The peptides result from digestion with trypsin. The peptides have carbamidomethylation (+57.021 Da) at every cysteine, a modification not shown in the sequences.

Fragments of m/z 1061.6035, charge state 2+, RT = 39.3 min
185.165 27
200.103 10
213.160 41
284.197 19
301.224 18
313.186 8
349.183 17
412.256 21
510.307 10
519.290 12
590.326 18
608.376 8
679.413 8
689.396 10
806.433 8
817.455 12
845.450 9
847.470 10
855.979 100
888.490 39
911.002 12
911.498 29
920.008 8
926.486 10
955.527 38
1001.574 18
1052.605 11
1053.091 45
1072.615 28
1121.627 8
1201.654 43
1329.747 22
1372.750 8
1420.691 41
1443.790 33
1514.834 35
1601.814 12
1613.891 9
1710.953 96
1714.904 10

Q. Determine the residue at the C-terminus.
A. R, that is, arginine.

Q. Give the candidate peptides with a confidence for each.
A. VIAQPVANKEAIAQVAAVSSR
Match probability: 99%

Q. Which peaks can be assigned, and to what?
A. y3 (349.18), y5 (519.29), y6 (590.33), y7 (689.40), y8 (817.46), y9 (888.49), y10 (1001.57), y11 (1072.62), y12 (1201.65), y13 (1329.75), y14 (1443.79), y15 (1514.83), y16 (1613.89), y17 (1710.95), y17^2+ (855.98), y18^2+ (920.01), y19^2+ (955.53), b2 (213.16), b3 (284.20), b4 (412.26), b6 (608.38), b7 (679.41), b11 (1121.63), y17-17^2+ (847.47), y18-18^2+ (911.00), y18-17^2+ (911.50), a2 (185.17), parent-18^2+ (1052.61), parent-17^2+ (1053.09), int. AQ (200.10), int. IAQ (313.19), int. PVANK (510.31)

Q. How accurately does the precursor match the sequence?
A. The calculated m/z is 1061.6026, so the error is +0.9 ppm.

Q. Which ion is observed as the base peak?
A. m/z 855.979 is identified as y17^2+, representing the last 17 residues (PVANKEAIAQVAAVSSR), charge 2+.

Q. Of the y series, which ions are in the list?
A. y3, y5, y6, y7, y8, y9, y10, y11, y12, y13, y14, y15, y16, y17, y18 and y19.

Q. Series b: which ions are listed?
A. b2, b3, b4, b6, b7 and b11.